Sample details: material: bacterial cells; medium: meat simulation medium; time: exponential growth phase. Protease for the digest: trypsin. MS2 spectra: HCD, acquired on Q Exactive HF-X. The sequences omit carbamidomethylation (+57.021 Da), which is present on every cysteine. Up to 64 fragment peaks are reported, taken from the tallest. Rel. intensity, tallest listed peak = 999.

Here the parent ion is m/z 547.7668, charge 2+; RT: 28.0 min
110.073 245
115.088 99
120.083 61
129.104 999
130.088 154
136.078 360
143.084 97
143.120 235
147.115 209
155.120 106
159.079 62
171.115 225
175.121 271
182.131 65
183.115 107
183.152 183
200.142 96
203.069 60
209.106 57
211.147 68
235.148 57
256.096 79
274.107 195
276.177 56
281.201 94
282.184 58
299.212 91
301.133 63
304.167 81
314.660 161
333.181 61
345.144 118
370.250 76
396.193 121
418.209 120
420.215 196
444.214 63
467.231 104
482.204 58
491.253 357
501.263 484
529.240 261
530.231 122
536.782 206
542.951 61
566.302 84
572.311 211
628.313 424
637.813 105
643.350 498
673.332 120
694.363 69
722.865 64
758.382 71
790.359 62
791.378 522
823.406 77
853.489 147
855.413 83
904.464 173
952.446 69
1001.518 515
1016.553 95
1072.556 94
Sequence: AAEEQVYER, 0.90
Calculated mass: 1093.5040 Da | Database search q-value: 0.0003 | Order taken from the database: none
Annotated peaks:
175.121 → y1
304.167 → y2
467.231 → y3
566.302 → y4
694.363 → y5
823.406 → y6
952.446 → y7
143.084 → b2
115.088 → a2
136.078 → imm(Y)
Further peaks fit a co-eluting peptide: KAVASDAPIYHASGEK (3+), giving y1 147.115, b2 200.142, b3 299.212, y3 333.181, b4 370.250, y4 420.215, y5 491.253, b6 572.311, y6 628.313, b7 643.350, y7 791.378, b9 853.489, y8 904.464, y9 1001.518, b10 1016.553, y10 1072.556